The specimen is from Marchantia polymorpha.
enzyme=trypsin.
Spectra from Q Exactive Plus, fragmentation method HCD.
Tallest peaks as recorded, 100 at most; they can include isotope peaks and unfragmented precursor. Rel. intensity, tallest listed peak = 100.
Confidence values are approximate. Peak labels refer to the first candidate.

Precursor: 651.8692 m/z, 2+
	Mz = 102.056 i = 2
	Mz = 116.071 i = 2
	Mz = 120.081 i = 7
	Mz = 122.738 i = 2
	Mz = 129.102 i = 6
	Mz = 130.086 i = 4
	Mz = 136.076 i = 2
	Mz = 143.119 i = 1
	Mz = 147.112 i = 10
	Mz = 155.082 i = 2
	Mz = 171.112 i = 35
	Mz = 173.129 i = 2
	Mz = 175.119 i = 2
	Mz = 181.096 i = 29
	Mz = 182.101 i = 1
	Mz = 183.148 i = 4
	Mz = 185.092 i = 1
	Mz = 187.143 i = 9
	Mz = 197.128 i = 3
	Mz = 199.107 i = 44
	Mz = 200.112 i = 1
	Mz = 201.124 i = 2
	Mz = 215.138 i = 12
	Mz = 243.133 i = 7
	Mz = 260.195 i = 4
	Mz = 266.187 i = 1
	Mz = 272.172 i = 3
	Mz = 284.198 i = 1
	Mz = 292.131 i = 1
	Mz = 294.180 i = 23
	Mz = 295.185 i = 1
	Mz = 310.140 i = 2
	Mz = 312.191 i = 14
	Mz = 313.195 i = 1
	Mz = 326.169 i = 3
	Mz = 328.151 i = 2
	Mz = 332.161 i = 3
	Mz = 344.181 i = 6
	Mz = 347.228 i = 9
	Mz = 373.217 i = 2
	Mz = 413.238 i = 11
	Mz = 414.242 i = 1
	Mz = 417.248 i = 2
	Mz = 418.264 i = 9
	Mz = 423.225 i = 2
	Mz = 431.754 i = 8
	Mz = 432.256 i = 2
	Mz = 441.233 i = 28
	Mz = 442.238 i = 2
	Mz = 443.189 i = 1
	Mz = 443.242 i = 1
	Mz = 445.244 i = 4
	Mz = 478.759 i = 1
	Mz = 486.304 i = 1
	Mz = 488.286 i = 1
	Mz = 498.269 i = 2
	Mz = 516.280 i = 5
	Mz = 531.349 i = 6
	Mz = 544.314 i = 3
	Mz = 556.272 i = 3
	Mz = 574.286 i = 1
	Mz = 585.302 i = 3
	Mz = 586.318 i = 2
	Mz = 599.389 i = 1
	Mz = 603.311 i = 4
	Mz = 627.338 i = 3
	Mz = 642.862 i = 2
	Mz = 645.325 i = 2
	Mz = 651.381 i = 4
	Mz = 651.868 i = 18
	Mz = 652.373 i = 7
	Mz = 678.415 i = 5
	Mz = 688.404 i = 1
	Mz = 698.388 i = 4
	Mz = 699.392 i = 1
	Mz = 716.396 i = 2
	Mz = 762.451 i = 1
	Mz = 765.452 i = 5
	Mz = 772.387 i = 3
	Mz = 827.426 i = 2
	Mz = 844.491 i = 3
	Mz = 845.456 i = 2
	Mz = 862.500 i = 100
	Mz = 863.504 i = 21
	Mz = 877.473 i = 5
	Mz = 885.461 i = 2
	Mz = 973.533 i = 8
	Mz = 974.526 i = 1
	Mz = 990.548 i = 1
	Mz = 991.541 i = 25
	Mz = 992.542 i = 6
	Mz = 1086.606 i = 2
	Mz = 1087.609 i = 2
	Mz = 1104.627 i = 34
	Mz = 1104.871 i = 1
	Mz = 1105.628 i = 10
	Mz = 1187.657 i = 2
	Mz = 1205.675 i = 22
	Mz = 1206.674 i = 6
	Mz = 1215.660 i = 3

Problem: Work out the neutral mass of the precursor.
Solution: 1301.724 Da, where the mass equals 2 times (m/z − 1.00728).

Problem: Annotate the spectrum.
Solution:
mz,ion
147.11,y1 +K
260.20,y2 +L
347.23,y3 +S
418.26,y4 +A
531.35,y5 +L
678.42,y6 +F
765.45,y7 +S
862.50,y8 +P
431.75,y8++
991.54,y9 +E
1104.63,y10 +L
1205.68,y11 +T
199.11,b2 +PT
312.19,b3 +L
441.23,b4 +E
772.39,b7 +PSF
885.46,b8 +L
129.10,y1-H2O
130.09,y1-NH3
844.49,y8-H2O
973.53,y9-H2O
1086.61,y10-H2O
1087.61,y10-NH3
1187.66,y11-H2O
181.10,b2-H2O
294.18,b3-H2O
423.23,b4-H2O
171.11,a2
284.20,a3
413.24,a4
642.86,precursor-H2O++
651.87,precursor++
173.13,int SL-CO
185.09,int PS
187.14,int TL-CO
197.13,int TL-H2O
201.12,int SL
215.14,int TL
243.13,int LE
326.17,int TLE-H2O
332.16,int PSF
344.18,int TLE
445.24,int PSFL
516.28,int PSFLA
603.31,int PSFLAS
102.06,immonium E
120.08,immonium F
182.10,b2-H2O M+1
200.11,b2 M+1
295.19,b3-H2O M+1
313.20,b3 M+1
414.24,a4 M+1
432.26,y8++ M+1
442.24,b4 M+1
652.37,precursor++ M+1
863.50,y8 M+1
992.54,y9 M+1
1105.63,y10 M+1
1206.67,y11 M+1

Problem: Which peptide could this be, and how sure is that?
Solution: PTLEPSFLASLK, near certain, 99%